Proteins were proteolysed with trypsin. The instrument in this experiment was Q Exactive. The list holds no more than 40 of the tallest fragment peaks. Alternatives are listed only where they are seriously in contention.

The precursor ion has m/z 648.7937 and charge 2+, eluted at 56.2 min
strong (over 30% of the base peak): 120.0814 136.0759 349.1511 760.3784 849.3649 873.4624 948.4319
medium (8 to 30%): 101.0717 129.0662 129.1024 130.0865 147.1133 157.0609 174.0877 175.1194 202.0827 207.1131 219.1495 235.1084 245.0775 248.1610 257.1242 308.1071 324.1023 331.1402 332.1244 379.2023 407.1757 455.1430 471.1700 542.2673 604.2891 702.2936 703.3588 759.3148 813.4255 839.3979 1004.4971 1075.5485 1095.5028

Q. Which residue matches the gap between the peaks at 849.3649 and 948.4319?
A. The residue matching the gap of 99.0670 is valine (V), residue mass 99.0684.

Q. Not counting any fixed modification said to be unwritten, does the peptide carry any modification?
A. Yes, namely carbamidomethylation on C6.

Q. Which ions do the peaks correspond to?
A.
- y1, 147.1133
- y2, 248.1610
- y3, 379.2023
- y4, 542.2673
- y5, 702.2936
- y6, 849.3649
- y7, 948.4319
- y8, 1095.5028
- b2, 202.0827
- b3, 349.1511
- y1-H2O, 129.1024
- y1-NH3, 130.0865
- b3-H2O, 331.1402
- b3-NH3, 332.1244
- a2, 174.0877
- internal-SF-CO, 207.1131
- internal-SF, 235.1084
- internal-FC[Carbamidomethyl], 308.1071
- internal-C[Carbamidomethyl]Y, 324.1023
- internal-VFC[Carbamidomethyl], 407.1757
- internal-C[Carbamidomethyl]YM, 455.1430
- internal-FC[Carbamidomethyl]Y, 471.1700
- immonium F, 120.0814
- immonium Y, 136.0759

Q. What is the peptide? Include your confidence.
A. NSFVFC[Carbamidomethyl]YMTK (0.99)

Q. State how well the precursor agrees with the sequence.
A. Compared with the calculated m/z (648.7912), the error amounts to +3.8 ppm.

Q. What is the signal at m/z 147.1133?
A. That's y1 at m/z 147.1133, in other words the last residue (K), charge 1+.